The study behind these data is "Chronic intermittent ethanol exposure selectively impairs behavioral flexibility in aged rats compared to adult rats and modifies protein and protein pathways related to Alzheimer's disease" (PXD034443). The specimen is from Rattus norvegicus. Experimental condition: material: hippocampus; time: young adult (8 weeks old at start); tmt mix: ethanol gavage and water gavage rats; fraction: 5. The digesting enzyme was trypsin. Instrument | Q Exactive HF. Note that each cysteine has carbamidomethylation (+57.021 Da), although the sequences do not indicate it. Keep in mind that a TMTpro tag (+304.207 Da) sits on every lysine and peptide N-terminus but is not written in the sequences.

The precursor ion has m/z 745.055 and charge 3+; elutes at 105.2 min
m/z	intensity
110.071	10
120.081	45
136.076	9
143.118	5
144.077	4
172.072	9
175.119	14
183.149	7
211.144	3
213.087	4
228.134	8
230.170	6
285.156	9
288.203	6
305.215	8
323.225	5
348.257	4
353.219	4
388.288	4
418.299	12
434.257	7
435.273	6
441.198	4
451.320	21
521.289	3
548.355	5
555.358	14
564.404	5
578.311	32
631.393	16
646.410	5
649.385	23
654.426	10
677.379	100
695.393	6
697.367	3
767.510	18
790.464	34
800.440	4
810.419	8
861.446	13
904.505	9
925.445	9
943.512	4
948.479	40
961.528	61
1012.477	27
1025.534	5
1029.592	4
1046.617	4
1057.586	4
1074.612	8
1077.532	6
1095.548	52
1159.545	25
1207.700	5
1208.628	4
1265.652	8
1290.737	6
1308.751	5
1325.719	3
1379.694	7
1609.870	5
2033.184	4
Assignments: 120.081 is imm(F), 144.077 is int(NG-CO), 172.072 is int(NG), 175.119 is y1, 228.134 is int(IN), 285.156 is int(ING), 288.203 is y2, 305.215 is cleaved tag, 434.257 is b1, 435.273 is y3, 521.289 is b2, 548.355 is y4, 578.311 is b3, 631.393 is y5-CH4SO, 649.385 is a4, 677.379 is b4, 695.393 is y5, 790.464 is b5, 810.419 is y6, 861.446 is y7-CH4SO, 904.505 is b6, 925.445 is y7, 943.512 is b7-H2O, 948.479 is y8-CH4SO, 961.528 is b7, 1012.477 is y8, 1046.617 is a8, 1057.586 is b8-NH3, 1074.612 is b8, 1095.548 is y9-CH4SO, 1159.545 is y9, 1208.628 is y10-CH4SO, 1265.652 is y11-CH4SO, 1379.694 is y12-CH4SO
Interpretation: ESGVINGLFSDDM[Oxidation]LFLR
Estimated probability: 0.99
Alternative assignments: none found
Mods: oxidation on M13
Explained intensity: 76%
Bond coverage: 16 of 16
Species: Rattus norvegicus
Precursor neutral mass: 2232.143 Da
Order not shown by the fragments: none